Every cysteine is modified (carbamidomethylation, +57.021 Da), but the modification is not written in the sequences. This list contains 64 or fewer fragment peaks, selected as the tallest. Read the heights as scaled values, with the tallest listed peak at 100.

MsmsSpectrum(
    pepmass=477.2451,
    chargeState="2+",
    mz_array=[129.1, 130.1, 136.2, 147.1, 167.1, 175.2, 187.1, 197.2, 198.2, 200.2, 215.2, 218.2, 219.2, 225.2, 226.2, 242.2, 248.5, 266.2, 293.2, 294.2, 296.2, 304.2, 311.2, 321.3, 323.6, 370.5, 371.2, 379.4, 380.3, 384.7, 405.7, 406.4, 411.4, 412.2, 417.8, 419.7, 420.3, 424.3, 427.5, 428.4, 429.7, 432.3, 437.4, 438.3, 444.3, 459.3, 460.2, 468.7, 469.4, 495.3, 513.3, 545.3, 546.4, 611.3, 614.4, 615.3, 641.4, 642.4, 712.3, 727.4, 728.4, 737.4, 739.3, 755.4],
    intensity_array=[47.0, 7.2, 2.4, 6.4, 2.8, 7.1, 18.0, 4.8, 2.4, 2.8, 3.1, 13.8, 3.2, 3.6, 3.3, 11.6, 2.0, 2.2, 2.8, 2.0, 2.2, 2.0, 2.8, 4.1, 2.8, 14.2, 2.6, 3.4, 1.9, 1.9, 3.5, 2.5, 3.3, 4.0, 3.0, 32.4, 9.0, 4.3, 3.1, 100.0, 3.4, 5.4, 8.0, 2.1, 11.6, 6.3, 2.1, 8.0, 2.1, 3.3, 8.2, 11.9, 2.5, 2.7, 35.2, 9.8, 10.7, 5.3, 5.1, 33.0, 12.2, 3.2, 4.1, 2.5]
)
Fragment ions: y(1) (175.2), y(2) (304.2), y(3) (432.3), y(4) (545.3), y(5) (712.3), b(2) (242.2), y(5)-H3PO4 (614.4), y(6)-H3PO4 (727.4), b(2)-NH3 (225.2), b(3)-H3PO4 (311.2), b(4)-H3PO4 (424.3), p-H3PO4²⁺ (428.4), y(4) 13C (546.4), y(5)-H3PO4 13C (615.3), y(6)-H3PO4 13C (728.4)
Sequence: KLS[Phospho]LQER
Estimated confidence: 90%
Lower-ranked matches: QPSKKAS[Phospho]K (confidence 5%)
More than one peptide fits the precursor and some of the fragments.
Modified residues: phosphorylation on S3
Molecular formula: C37H69N12O15P
Mass error: +1.4 ppm
Intensity explained: 45%
Cleavages seen: 5 of 6
Observed mass: 952.476 Da
Order not shown by the fragments: K1-L2

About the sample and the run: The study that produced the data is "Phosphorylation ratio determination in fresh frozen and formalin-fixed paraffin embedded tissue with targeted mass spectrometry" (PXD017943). Species sampled: Homo sapiens. The sample: material: fresh frozen brain tissue; clinical group: normal brain. Instrument = Orbitrap Fusion Lumos. Fragment tolerance: 0.5 m/z.